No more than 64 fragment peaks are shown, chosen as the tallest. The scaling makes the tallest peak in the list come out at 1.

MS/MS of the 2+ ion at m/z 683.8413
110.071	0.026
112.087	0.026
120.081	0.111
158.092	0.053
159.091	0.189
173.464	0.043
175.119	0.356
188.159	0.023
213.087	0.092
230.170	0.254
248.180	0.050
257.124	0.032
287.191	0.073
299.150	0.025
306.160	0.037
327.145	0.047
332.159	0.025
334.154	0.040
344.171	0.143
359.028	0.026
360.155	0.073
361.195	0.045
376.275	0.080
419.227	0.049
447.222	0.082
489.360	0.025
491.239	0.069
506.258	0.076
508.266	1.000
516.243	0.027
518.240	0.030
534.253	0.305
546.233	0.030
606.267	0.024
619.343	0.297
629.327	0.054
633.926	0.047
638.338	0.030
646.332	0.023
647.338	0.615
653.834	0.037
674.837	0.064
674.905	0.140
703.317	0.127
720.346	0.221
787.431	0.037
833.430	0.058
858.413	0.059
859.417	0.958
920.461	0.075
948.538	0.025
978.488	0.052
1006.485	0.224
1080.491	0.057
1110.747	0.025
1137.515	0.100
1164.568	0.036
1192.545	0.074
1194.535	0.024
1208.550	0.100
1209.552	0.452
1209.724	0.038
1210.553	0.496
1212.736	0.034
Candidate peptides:
1. [TMT6plex]-GC[Carbamidomethyl]SIPDFWR [almost certain]
Mods: a TMT 6/10/11-plex tag on the N-terminus and carbamidomethylation on C2
Explained intensity: 73%
Bond coverage: 7 of 8
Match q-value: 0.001
From protein: Putative FAD binding protein (CTHT_0046740, G0S9Q6)
Species: Chaetomium thermophilum
Precursor neutral mass: 1365.668 Da
Termini: one end was not made by the enzyme
Order not fixed by the main ion series: P5-D6
Identified fragments:
ion	m/z
immonium R-NH3	112.087
immonium F	120.081
y(1)-NH3	158.092
immonium W	159.091
y(1)	175.119
internal PD	213.087
whole tag	230.170
b(1)	287.191
internal FW-CO	306.160
internal FW	334.154
y(2)-NH3	344.171
internal PDF	360.155
y(2)	361.195
a(2)	419.227
b(2)	447.222
y(3)-NH3	491.239
a(3)	506.258
y(3)	508.266
b(3)-H2O	516.243
b(3)	534.253
internal PDFW	546.233
y(4)-NH3	606.267
a(4)	619.343
b(4)-H2O	629.327
b(4)	647.338
precursor-H2O²⁺	674.837
y(5)-NH3	703.317
y(5)	720.346
y(6)	833.430
b(6)	859.417
y(7)	920.461
a(7)	978.488
b(7)	1006.485
y(8)	1080.491

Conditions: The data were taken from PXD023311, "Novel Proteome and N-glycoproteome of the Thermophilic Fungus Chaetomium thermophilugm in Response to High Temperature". The sample is from Thermochaetoides thermophila. Proteins were digested with trypsin. MS2 spectra: HCD, acquired on Q Exactive Plus.